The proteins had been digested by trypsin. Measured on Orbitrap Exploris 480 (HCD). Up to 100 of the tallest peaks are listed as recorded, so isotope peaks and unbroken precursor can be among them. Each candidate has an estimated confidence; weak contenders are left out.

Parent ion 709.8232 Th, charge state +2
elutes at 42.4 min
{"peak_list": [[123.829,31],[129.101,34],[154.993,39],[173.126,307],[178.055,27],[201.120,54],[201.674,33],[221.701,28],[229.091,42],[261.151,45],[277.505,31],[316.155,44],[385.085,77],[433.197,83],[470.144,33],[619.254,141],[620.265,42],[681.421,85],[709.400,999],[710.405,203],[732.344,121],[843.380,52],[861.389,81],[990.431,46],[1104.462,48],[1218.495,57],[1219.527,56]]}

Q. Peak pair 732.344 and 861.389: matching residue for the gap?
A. Measured gap 129.045 versus residue mass 129.043: a match to glutamate (E).

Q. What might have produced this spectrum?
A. SINNEELGEGDNK
Probability: 99%
Alternatives: none in contention

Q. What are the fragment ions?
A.
- 173.126: a_2
- 619.254: y_6
- 732.344: y_7
- 433.197: y_4
- 861.389: y_8
- 1218.495: y_11
- 201.120: b_2
- 843.380: y_8-H2O
- 1104.462: y_10
- 990.431: y_9
- 261.151: y_2
- 229.091: internal-NN
- 129.101: y_1-H2O

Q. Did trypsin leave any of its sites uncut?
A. None.